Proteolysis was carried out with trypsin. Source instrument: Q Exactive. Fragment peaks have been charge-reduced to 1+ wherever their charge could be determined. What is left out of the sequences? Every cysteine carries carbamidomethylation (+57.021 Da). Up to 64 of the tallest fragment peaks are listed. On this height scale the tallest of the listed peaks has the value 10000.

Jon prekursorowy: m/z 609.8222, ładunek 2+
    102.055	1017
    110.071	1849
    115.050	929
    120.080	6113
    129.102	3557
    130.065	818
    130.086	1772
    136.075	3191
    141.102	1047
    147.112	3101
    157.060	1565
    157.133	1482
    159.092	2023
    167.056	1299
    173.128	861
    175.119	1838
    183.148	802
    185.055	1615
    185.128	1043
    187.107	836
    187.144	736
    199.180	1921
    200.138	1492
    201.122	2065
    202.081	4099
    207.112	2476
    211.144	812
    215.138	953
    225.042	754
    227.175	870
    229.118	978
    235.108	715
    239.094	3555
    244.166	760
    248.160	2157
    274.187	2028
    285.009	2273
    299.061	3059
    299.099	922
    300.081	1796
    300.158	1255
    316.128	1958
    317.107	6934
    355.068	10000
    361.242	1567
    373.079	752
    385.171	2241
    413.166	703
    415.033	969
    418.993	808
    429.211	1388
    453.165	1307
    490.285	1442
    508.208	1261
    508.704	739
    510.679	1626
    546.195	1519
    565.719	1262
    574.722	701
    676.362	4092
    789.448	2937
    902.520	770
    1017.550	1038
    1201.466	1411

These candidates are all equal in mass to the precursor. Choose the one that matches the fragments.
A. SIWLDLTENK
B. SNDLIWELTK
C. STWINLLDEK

(B)
Matched b and y ions stand at 2 for A, 10 for B and 1 for C.

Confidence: 99%
Explained peaks:
- 102.055: imm(E)
- 129.102: y(1)-H2O
- 130.086: y(1)-NH3
- 147.112: y(1)
- 159.092: imm(W)
- 185.055: b(2)-NH3
- 202.081: b(2)
- 248.160: y(2)
- 299.099: b(3)-H2O
- 300.081: b(3)-NH3
- 317.107: b(3)
- 361.242: y(3)
- 413.166: b(4)-NH3
- 429.211: int(IWE)
- 490.285: y(4)
- 676.362: y(5)
- 789.448: y(6)
- 902.520: y(7)
- 1017.550: y(8)